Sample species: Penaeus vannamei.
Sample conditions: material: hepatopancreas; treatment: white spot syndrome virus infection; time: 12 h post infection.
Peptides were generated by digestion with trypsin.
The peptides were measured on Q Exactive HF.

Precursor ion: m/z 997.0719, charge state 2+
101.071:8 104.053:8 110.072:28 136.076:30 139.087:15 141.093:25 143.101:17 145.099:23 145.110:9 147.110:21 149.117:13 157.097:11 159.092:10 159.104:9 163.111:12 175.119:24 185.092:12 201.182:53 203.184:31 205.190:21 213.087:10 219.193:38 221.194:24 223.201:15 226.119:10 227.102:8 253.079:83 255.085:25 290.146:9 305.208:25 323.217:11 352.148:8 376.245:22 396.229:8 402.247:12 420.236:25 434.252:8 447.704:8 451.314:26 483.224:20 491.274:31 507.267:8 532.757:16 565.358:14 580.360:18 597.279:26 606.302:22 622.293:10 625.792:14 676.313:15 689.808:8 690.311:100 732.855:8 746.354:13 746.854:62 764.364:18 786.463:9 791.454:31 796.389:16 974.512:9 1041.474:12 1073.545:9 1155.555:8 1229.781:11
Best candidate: (itraq8)-ADDGTPLVNLIK(itraq8)E
ID confidence: 0.70
Could also be: nothing close
Fragment matches: 376.245 is b1 | 491.274 is b2 | 580.360 is y2 | 606.302 is b3 | 746.354 is b5-18 | 764.364 is b5 | 974.512 is b7 | 1229.781 is y8